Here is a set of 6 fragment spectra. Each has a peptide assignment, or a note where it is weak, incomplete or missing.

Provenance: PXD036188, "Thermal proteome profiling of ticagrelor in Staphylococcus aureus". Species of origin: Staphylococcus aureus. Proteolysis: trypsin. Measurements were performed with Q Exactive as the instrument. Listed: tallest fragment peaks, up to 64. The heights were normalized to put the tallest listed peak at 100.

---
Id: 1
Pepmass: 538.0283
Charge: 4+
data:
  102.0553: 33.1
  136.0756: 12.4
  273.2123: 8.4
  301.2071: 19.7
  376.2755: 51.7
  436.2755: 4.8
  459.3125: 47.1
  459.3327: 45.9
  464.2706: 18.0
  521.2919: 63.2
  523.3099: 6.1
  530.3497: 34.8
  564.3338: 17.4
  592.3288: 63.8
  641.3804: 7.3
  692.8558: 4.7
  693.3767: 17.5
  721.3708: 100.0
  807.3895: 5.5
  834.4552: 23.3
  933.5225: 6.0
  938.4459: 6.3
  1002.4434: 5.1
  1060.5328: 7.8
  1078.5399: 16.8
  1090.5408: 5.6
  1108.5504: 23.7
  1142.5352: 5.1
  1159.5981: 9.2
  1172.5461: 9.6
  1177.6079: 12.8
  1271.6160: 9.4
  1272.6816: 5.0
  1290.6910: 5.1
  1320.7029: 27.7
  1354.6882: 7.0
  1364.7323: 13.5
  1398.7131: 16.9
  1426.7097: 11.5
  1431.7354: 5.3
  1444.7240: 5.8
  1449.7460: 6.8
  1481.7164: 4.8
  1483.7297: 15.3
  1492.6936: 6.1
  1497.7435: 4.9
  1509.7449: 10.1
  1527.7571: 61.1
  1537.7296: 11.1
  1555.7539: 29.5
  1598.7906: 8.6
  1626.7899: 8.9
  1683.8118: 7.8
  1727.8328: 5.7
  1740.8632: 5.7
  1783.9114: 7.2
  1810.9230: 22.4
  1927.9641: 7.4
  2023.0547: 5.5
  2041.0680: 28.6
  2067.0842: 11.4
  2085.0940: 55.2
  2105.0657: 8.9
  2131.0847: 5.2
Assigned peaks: 376.2755 (y1 +K(+229.16)) | 523.3099 (y2 +M(+15.99)) | 1002.4434 (y7) | 301.2071 (b1 +(+229.16)-A) | 464.2706 (b2 +Y) | 521.2919 (b3 +G) | 592.3288 (b4 +A) | 721.3708 (b5 +E) | 834.4552 (b6 +L) | 933.5225 (b7 +V) | 1555.7539 (b13) | 1626.7899 (b14 +A) | 459.3125 (y2-64) | 530.3497 (y3-64) | 938.4459 (y7-64) | 1364.7323 (y11-64) | 1537.7296 (b13-18) | 273.2123 (a1) | 436.2755 (a2) | 564.3338 (a4) | 693.3767 (a5) | 1527.7571 (a13) | 1598.7906 (a14) | 102.0553 (E immonium) | 136.0756 (Y immonium)
Leading candidate: (+229.16)-AYGAELVLTPGSEAM(+15.99)K(+229.16) with a calcium ion in place of two protons (+37.947 Da); the site is not settled (0.90)

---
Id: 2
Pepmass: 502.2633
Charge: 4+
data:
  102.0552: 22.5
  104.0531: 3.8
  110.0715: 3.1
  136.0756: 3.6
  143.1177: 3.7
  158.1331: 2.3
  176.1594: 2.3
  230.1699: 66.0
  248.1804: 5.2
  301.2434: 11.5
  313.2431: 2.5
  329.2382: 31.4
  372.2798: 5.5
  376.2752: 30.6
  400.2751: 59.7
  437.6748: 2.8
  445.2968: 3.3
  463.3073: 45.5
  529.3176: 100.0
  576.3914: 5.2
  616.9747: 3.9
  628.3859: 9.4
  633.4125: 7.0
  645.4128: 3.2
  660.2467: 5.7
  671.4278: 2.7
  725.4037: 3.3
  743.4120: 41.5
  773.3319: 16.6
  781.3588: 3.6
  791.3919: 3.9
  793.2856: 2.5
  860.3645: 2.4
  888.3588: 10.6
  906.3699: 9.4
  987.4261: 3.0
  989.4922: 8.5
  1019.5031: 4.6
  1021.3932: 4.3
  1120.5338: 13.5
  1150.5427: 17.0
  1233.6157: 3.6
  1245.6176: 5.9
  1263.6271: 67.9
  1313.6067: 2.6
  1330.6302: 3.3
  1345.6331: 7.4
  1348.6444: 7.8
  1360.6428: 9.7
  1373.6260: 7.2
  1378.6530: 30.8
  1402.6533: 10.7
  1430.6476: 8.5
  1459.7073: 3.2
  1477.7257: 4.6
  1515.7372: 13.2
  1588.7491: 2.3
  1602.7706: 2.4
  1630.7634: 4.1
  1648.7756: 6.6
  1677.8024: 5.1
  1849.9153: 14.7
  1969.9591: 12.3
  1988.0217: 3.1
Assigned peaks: none
Leading candidate: no peptide assigned

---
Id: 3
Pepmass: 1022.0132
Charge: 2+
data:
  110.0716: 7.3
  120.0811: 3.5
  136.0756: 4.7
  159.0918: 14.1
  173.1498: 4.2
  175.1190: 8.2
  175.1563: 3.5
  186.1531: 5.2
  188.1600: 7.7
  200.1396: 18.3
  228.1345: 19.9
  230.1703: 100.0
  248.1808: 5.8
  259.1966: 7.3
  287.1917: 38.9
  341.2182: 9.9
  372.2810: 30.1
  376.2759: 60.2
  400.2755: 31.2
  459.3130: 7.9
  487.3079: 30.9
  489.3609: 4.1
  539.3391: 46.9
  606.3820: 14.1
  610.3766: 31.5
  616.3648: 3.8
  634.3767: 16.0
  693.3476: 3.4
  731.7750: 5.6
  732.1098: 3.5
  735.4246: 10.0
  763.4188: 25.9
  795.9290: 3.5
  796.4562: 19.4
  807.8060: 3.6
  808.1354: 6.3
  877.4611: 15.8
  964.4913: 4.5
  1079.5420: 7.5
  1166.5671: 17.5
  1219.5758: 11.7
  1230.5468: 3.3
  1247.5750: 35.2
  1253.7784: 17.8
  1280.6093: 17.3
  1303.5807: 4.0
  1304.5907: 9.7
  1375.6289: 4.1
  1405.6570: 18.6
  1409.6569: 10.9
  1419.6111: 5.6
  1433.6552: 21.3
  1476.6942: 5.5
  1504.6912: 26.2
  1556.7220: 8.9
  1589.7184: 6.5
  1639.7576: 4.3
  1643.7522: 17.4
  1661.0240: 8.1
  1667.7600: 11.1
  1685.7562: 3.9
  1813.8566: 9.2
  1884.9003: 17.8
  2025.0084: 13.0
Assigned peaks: 376.2759 (y1 +K(+229.16)) | 539.3391 (y2 +Y) | 610.3766 (y3 +A) | 796.4562 (y4 +W) | 1079.5420 (y7 +N(-17.03)GE) | 1166.5671 (y8 +S) | 1280.6093 (y9 +N) | 1409.6569 (y10 +E) | 1556.7220 (y11 +F) | 1643.7522 (y12 +S) | 287.1917 (b1 +(+229.16)-G) | 400.2755 (b2 +I) | 487.3079 (b3 +S) | 634.3767 (b4 +F) | 763.4188 (b5 +E) | 877.4611 (b6 +N) | 964.4913 (b7 +S) | 1247.5750 (b10 +N(-17.03)GE) | 1433.6552 (b11 +W) | 1504.6912 (b12 +A) | 1667.7600 (b13 +Y) | 616.3648 (b4-18) | 1230.5468 (b10-17) | 259.1966 (a1) | 372.2810 (a2) | 459.3130 (a3) | 606.3820 (a4) | 735.4246 (a5) | 1219.5758 (a10) | 1405.6570 (a11) | 1476.6942 (a12) | 1639.7576 (a13) | 120.0811 (F immonium) | 136.0756 (Y immonium) | 159.0918 (W immonium) | 230.1703 (whole tag)
Leading candidate: (+229.16)-GISFENSN(-17.03)GEWAYK(+229.16) (0.70) / anything else (0.30)

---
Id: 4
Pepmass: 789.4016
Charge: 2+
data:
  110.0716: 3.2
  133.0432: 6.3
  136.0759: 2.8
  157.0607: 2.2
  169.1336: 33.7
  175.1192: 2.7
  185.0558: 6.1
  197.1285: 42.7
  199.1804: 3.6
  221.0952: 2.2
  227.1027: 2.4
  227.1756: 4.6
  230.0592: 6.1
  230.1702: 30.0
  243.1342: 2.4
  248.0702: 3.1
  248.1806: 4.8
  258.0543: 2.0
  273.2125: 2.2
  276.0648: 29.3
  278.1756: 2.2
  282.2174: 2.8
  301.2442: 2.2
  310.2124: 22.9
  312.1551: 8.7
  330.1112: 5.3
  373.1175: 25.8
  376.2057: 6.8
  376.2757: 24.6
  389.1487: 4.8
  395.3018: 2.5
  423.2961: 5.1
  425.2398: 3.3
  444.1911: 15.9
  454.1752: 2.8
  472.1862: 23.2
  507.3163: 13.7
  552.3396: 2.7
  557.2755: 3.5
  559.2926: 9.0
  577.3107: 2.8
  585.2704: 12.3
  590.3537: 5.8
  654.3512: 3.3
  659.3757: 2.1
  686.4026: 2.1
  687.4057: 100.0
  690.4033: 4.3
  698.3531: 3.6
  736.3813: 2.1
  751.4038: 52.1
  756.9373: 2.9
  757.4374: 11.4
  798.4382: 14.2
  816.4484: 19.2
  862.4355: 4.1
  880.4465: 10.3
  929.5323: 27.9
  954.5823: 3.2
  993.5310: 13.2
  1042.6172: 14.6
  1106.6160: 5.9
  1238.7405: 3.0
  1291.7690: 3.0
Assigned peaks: 376.2757 (y1 +K(+229.16)) | 507.3163 (y2 +M) | 654.3512 (y3 +M(+15.99)) | 751.4038 (y4 +P) | 880.4465 (y5 +E) | 993.5310 (y6 +L) | 1106.6160 (y7 +I) | 276.0648 (b2 +C(+57.02)D) | 373.1175 (b3 +P) | 472.1862 (b4 +V) | 585.2704 (b5 +I) | 698.3531 (b6 +L) | 590.3537 (y3-64) | 687.4057 (y4-64) | 816.4484 (y5-64) | 862.4355 (y5-18) | 929.5323 (y6-64) | 1042.6172 (y7-64) | 1238.7405 (y9-64) | 258.0543 (b2-18) | 454.1752 (b4-18) | 133.0432 (a1) | 248.0702 (a2) | 444.1911 (a4) | 557.2755 (a5) | 310.2124 (internal-PVI) | 312.1551 (internal-DPV) | 423.2961 (internal-PVIL) | 425.2398 (internal-DPVI) | 552.3396 (internal-PVILE) | 230.1702 (whole tag)
Leading candidate: C(+57.02)DPVILEPM(+15.99)MK(+229.16) (0.98)

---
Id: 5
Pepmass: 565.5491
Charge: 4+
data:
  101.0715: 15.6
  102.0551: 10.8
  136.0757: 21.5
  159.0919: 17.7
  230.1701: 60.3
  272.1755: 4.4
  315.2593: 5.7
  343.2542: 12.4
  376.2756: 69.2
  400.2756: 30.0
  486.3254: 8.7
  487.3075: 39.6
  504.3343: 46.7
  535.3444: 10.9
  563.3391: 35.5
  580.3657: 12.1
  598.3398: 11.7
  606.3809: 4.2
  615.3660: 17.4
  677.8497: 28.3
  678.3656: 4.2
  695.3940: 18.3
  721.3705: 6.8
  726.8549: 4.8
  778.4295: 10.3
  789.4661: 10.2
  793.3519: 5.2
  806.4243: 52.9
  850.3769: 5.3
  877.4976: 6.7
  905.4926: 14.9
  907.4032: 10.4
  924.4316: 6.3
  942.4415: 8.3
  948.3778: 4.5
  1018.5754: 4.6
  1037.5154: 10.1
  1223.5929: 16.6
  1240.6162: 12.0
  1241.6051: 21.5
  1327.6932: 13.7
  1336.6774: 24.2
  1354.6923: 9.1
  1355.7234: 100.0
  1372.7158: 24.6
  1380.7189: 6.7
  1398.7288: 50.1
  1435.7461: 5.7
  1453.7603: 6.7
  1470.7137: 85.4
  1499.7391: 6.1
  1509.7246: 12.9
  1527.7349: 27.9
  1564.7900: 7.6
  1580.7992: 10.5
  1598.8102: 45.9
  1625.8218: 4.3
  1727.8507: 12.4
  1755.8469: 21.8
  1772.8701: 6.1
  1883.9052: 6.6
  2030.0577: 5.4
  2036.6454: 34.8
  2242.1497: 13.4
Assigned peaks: 376.2756 (y1 +K(+229.16)) | 504.3343 (y2 +Q) | 789.4661 (y5 +GVE) | 942.4415 (y6 +D(+37.95)) | 1241.6051 (y8 +WL) | 1354.6923 (y9 +L) | 677.8497 (y9^2+) | 1453.7603 (y10 +V) | 343.2542 (b1 +(+229.16)-L) | 400.2756 (b2 +G) | 563.3391 (b3 +Y) | 678.3656 (b4 +D) | 806.4243 (b5 +Q) | 905.4926 (b6 +V) | 1018.5754 (b7 +L) | 1470.7137 (b10 +WLD(+37.95)) | 1527.7349 (b11 +G) | 1755.8469 (b13 +VE) | 1883.9052 (b14 +Q) | 486.3254 (y2-18) | 487.3075 (y2-17) | 615.3660 (y3-18) | 924.4316 (y6-18) | 1037.5154 (y7-18) | 1223.5929 (y8-18) | 1336.6774 (y9-18) | 1435.7461 (y10-18) | 1564.7900 (y11-17) | 1509.7246 (b11-18) | 315.2593 (a1) | 535.3444 (a3) | 778.4295 (a5) | 877.4976 (a6) | 1499.7391 (a11) | 1727.8507 (a13) | 101.0715 (Q immonium) | 102.0551 (E immonium) | 136.0757 (Y immonium) | 159.0919 (W immonium) | 230.1701 (whole tag)
Leading candidate: (+229.16)-LGYDQVLWLDGVEQK(+229.16) + a calcium ion in place of two protons (+37.947 Da) (site open) (0.90)

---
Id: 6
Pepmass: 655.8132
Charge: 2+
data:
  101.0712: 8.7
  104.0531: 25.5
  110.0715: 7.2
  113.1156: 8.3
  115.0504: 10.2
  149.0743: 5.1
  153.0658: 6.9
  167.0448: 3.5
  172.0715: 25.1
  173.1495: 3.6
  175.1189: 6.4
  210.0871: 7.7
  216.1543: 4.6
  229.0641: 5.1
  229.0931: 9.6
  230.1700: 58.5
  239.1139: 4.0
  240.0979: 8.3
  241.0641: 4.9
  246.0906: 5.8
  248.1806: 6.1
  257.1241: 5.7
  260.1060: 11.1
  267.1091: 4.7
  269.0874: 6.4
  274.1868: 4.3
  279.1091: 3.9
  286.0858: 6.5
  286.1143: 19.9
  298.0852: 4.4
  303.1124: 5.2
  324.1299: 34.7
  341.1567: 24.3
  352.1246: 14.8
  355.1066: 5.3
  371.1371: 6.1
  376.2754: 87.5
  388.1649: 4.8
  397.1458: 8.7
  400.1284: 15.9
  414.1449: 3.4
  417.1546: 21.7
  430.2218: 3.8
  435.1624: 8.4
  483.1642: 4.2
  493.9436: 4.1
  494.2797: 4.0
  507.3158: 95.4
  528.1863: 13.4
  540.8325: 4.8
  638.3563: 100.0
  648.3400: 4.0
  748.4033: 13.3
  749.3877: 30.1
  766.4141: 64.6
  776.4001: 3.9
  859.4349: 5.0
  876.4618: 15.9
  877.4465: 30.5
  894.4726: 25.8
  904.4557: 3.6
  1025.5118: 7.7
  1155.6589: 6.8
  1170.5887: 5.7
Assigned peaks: 376.2754 (y1 +K(+229.16)) | 507.3158 (y2 +M) | 638.3563 (y3 +M) | 766.4141 (y4 +Q) | 894.4726 (y5 +Q) | 1025.5118 (y6 +M) | 115.0504 (b2 +GG) | 172.0715 (b3 +G) | 286.1143 (b4 +N) | 417.1546 (b5 +M) | 748.4033 (y4-18) | 749.3877 (y4-17) | 877.4465 (y5-17) | 269.0874 (b4-17) | 400.1284 (b5-17) | 528.1863 (b6-17) | 229.0931 (internal-GGN) | 246.0906 (internal-NM) | 257.1241 (internal-QQ) | 260.1060 (internal-MQ) | 303.1124 (internal-GNM) | 388.1649 (internal-MQQ) | 101.0712 (Q immonium) | 104.0531 (M immonium) | 230.1700 (whole tag)
Leading candidate: GGGNMQQMMK(+229.16) (0.99)